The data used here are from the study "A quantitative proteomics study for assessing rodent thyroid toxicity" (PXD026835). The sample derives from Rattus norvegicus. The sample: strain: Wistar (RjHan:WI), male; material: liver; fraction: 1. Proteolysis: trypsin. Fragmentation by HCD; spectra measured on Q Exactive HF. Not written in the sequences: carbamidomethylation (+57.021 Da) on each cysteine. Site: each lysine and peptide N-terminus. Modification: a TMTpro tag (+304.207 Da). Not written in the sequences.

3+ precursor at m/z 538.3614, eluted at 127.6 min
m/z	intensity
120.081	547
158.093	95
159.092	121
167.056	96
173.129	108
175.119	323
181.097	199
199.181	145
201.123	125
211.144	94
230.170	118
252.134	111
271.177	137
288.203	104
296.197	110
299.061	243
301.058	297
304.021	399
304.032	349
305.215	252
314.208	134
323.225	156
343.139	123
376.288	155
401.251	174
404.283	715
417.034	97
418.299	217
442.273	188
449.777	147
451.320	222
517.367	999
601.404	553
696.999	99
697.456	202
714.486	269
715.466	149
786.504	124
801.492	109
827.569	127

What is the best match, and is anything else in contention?
1) VIPTALLSLLLR [firm]

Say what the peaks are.
175.119	y1
288.203	y2
601.404	y5
714.486	y6
827.569	y7
404.283	b1
517.367	b2
715.466	b4
786.504	b5
158.093	y1-NH3
271.177	y2-NH3
697.456	b4-H2O
376.288	a1
173.129	int. LS-CO
201.123	int. LS
211.144	int. IP
296.197	int. LLS-H2O
314.208	int. LLS
305.215	cleaved tag

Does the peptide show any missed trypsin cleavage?
The peptide contains none.